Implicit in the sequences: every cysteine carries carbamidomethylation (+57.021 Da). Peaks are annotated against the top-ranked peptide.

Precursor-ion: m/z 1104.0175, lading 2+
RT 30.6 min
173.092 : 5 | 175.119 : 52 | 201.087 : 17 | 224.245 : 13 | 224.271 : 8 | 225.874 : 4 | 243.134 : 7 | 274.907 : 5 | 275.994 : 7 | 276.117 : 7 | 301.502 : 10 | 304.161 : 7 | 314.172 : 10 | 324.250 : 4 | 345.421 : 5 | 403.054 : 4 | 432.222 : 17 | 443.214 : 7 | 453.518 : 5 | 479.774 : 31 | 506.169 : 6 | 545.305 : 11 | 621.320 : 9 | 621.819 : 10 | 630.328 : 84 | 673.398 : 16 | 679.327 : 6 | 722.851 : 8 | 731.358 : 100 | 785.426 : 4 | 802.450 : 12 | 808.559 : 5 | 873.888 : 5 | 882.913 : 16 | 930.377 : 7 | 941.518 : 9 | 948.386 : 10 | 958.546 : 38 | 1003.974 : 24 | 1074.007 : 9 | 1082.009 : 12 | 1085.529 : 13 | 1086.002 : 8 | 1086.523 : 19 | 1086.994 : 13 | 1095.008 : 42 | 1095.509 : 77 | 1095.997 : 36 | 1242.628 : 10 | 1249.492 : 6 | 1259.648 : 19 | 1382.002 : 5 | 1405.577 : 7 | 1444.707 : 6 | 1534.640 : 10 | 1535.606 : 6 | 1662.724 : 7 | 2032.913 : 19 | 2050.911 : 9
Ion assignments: 173.092 -> a2; 175.119 -> y1; 201.087 -> b2; 243.134 -> internal EI; 304.161 -> y2; 314.172 -> b3; 432.222 -> y3; 443.214 -> b4; 545.305 -> y4; 621.320 -> y9-H2O²⁺; 621.819 -> y9-NH3²⁺; 630.328 -> y9²⁺; 673.398 -> y5; 679.327 -> y10-NH3²⁺; 722.851 -> y11-NH3²⁺; 731.358 -> y11²⁺; 785.426 -> y6-NH3; 802.450 -> y6; 882.913 -> y14²⁺; 930.377 -> b9-H2O; 941.518 -> y7-NH3; 948.386 -> b9; 958.546 -> y7; 1003.974 -> y16²⁺; 1095.008 -> prec-H2O²⁺; 1095.509 -> prec-NH3²⁺; 1242.628 -> y9-NH3; 1249.492 -> b11; 1259.648 -> y9; 1405.577 -> b12; 1534.640 -> b13; 1662.724 -> b14; 2032.913 -> b17
Matches:
1. AEIESTDSDWDREKLQER (confidence 99%)
Elemental formula: C91H143N27O37
Mass error: +3.0 ppm
Intensity explained: 73%
Bonds covered: 12 of 17
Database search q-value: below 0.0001
Species: Streptomyces peucetius
Precursor neutral mass: 2206.020 Da
Residues whose order the peaks leave open: A1-E2, S5-D7, S8-D9, W10-D11

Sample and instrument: Sample: Streptomyces peucetius subsp. caesius. The peptides come from proteins digested with trypsin. Recorded with HCD fragmentation (instrument: Q Exactive HF).